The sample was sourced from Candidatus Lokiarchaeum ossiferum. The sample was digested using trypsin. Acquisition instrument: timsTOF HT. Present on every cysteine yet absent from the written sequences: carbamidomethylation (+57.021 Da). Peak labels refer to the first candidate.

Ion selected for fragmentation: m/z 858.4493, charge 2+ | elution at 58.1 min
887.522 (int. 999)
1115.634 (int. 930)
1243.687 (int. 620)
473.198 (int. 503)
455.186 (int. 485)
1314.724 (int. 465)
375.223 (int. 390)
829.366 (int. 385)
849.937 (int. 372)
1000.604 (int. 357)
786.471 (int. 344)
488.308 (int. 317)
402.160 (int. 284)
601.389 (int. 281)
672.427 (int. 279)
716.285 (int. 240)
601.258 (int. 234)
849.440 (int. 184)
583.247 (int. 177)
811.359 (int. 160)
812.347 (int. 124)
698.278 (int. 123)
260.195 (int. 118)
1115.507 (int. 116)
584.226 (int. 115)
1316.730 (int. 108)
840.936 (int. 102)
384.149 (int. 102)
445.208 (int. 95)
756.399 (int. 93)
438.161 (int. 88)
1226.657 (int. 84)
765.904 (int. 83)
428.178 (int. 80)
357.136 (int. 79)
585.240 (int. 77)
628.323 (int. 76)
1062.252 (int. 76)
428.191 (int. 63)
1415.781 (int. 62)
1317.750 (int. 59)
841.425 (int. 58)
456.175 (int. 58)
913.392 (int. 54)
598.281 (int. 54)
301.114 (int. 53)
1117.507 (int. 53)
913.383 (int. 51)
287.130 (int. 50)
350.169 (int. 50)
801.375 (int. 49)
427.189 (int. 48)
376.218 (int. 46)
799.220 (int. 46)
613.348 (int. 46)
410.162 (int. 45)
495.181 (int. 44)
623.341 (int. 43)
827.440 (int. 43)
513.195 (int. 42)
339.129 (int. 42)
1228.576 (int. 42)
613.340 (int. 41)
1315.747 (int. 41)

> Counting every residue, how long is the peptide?
A total of 16 residues.

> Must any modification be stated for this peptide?
Nope.

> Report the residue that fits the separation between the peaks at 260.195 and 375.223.
It works out to 115.028, which fits aspartate (D) (residue mass 115.027).

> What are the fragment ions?
- 260.195: y2
- 301.114: b3
- 375.223: y3
- 384.149: b4-H2O
- 402.160: b4
- 455.186: b5-H2O
- 456.175: b5-NH3
- 473.198: b5
- 488.308: y4
- 583.247: b6-H2O
- 584.226: b6-NH3
- 601.258: b6
- 601.389: y5
- 613.340: y11-H2O²⁺
- 672.427: y6
- 698.278: b7-H2O
- 716.285: b7
- 756.399: y14-H2O²⁺
- 786.471: y7
- 801.375: a8
- 811.359: b8-H2O
- 812.347: b8-NH3
- 829.366: b8
- 849.440: prec-H2O²⁺
- 849.937: prec-NH3²⁺
- 887.522: y8
- 913.392: b9-NH3
- 1000.604: y9
- 1115.507: b11
- 1115.634: y10
- 1226.657: y11-NH3
- 1228.576: b12
- 1243.687: y11
- 1314.724: y12
- 1415.781: y13

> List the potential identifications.
1. GENTAQDITNALLDIK (0.99)

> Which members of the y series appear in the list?
y2, y3, y4, y5, y6, y7, y8, y9, y10, y11, y12 and y13.